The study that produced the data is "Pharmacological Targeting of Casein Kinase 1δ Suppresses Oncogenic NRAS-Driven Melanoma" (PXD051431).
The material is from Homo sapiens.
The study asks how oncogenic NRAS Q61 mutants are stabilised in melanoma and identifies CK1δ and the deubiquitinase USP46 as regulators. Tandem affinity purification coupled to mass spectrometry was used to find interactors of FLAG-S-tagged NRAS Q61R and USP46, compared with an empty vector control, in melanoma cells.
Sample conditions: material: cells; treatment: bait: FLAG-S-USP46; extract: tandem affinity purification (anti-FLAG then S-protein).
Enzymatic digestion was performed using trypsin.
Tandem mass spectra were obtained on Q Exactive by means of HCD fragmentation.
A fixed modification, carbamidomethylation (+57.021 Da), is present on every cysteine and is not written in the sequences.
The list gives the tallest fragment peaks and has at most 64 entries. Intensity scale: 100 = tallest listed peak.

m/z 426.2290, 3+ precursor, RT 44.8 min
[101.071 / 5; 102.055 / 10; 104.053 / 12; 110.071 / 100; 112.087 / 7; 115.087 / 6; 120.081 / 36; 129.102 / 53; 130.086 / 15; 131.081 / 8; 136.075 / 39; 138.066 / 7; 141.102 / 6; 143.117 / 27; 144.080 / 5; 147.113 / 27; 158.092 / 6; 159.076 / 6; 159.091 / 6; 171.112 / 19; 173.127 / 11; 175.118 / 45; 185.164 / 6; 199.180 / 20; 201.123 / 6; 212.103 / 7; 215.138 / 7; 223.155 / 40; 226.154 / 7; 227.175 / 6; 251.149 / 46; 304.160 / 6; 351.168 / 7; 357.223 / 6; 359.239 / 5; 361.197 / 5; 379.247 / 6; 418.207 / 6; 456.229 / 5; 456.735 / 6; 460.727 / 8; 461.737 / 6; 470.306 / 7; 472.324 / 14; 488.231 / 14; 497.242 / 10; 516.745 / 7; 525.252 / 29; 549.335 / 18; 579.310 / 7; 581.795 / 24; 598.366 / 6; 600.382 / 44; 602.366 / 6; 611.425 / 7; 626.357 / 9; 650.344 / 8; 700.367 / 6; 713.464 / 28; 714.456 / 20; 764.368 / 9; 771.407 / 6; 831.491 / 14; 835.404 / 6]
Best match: LGLGTAYIHGM[Oxidation]K
Conf.: secure
PTMs: oxidation on M11
Explained intensity: 36%
Bonds covered: 7 of 11
Precursor neutral mass: 1275.665 Da
Fragment assignments:
- immonium M, 104.05
- immonium H, 110.07
- y1-H2O, 129.10
- y1-NH3, 130.09
- immonium Y, 136.08
- a2, 143.12
- y1, 147.11
- b2, 171.11
- y3, 351.17
- y7++, 418.21
- y4, 488.23
- y9++, 497.24
- y6, 764.37
- y7-CH4SO, 771.41
- y7, 835.40